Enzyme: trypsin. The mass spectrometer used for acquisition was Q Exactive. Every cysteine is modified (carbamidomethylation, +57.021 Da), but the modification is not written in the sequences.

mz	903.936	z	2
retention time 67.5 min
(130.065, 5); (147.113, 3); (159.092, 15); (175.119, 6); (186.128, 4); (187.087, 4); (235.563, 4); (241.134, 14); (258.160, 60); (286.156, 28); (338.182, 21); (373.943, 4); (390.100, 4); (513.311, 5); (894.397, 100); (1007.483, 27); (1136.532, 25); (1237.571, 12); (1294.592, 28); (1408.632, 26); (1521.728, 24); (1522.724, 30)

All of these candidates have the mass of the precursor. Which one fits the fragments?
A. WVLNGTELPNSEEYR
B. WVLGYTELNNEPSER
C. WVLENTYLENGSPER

WVLNGTELPNSEEYR, candidate A. The number of matched b and y ions is 10 for A, 4 for B and 4 for C.

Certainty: confident
Assignments: [(175.119, "y1"), (338.182, "y2"), (894.397, "y7"), (1007.483, "y8"), (1136.532, "y9"), (1237.571, "y10"), (1294.592, "y11"), (1408.632, "y12"), (1521.728, "y13"), (286.156, "b2"), (258.160, "a2"), (159.092, "immonium W"), (1522.724, "y13 isotope")]